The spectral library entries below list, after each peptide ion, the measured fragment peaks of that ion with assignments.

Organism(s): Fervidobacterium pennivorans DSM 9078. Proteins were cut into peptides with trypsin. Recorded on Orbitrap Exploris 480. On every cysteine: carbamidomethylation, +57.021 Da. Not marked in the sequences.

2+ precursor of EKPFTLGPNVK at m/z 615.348
- 129.1022 [100%] y1-H2O
- 130.0868 [5%] y1-NH3
- 136.0757 [11%]
- 147.1127 [12%] y1
- 157.1335 [15%]
- 159.1126 [5%]
- 175.1189 [7%]
- 185.1283 [14%]
- 187.1076 [7%]
- 197.1647 [11%]
- 202.0822 [16%]
- 217.1334 [9%]
- 222.1237 [6%]
- 229.1180 [13%]
- 240.1341 [25%] b2-H2O
- 242.1861 [4%]
- 243.1343 [7%]
- 245.1279 [6%]
- 250.1187 [10%]
- 253.0929 [5%]
- 256.1292 [7%]
- 260.1967 [10%]
- 265.1181 [6%]
- 271.1031 [14%]
- 284.1241 [7%]
- 298.1398 [5%]
- 299.1726 [8%]
- 316.1504 [9%]
- 325.1505 [10%]
- 343.1606 [6%]
- 353.1457 [4%]
- 355.1976 [5%] b3
- 356.2188 [10%]
- 370.1717 [15%]
- 383.1921 [5%]
- 388.1832 [5%]
- 403.1920 [6%]
- 457.2794 [5%] y4
- 477.2237 [13%]
- 481.2031 [6%]
- 486.7794 [7%] y9++
- 499.2137 [10%]
- 514.2983 [13%] y5
- 517.2241 [8%]
- 606.2632 [16%]
- 627.3809 [6%] y6
- 647.2730 [8%]
- 728.4302 [16%] y7
- 743.8599 [7%]
- 744.3607 [12%]
- 751.3754 [5%]
- 769.3295 [29%]
- 866.4005 [5%]
- 875.4972 [9%] y8
- 876.4269 [6%]
- 932.3928 [16%]
- 937.4352 [7%]
- 972.5504 [38%] y9
- 991.4435 [7%]
- 1029.4058 [5%]
- 1046.4358 [22%]
- 1100.4391 [5%]
- 1104.5251 [7%]
- 1117.4722 [17%]
Estimated confidence: 99%

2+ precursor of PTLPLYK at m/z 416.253
- 120.0811 [21%]
- 126.0918 [3%]
- 129.1024 [41%] y1-H2O
- 130.0865 [30%] y1-NH3
- 136.0759 [39%] imm Y
- 147.1131 [40%] y1
- 153.1028 [3%]
- 157.0970 [3%]
- 171.1132 [46%] a2
- 175.1193 [10%]
- 181.0975 [41%] b2-H2O
- 183.1497 [20%] int. LP-CO
- 185.1654 [6%]
- 187.1443 [4%] int. TL-CO
- 197.1288 [3%] int. TL-H2O
- 199.1081 [41%] b2
- 203.1188 [11%]
- 211.1444 [45%] int. LP
- 213.1626 [2%]
- 215.1401 [8%] int. TL
- 226.5356 [9%]
- 226.5662 [13%]
- 228.1705 [3%]
- 249.1604 [3%]
- 251.1216 [5%]
- 270.1821 [4%]
- 289.1624 [11%]
- 292.1666 [7%] y2-H2O
- 294.1826 [21%] b3-H2O
- 296.1598 [4%]
- 310.1768 [63%] y2
- 312.1924 [18%] b3
- 322.1787 [3%]
- 324.2291 [8%] int. LPL
- 340.1832 [3%]
- 346.2126 [4%]
- 355.7012 [4%]
- 365.2227 [3%]
- 374.2071 [22%] int. PLY
- 384.2135 [6%]
- 391.2358 [3%] b4-H2O
- 392.2217 [5%]
- 407.2646 [4%]
- 409.2450 [10%] b4
- 423.2634 [9%] y3
- 425.2781 [5%] int. TLPL
- 433.7487 [3%]
- 459.2954 [4%]
- 487.2917 [4%] int. LPLY
- 494.3349 [7%] a5
- 502.3041 [3%] y4-H2O
- 504.3173 [5%] b5-H2O
- 520.3138 [100%] y4
- 522.3304 [7%] b5
- 551.2586 [6%]
- 573.3337 [7%]
- 615.3887 [3%]
- 633.3978 [27%] y5
- 710.3942 [3%]
- 734.4455 [48%] y6
- 736.4664 [3%]
- 744.4282 [4%]
- 767.4200 [15%]
- 866.4879 [7%]
Estimated confidence: 99%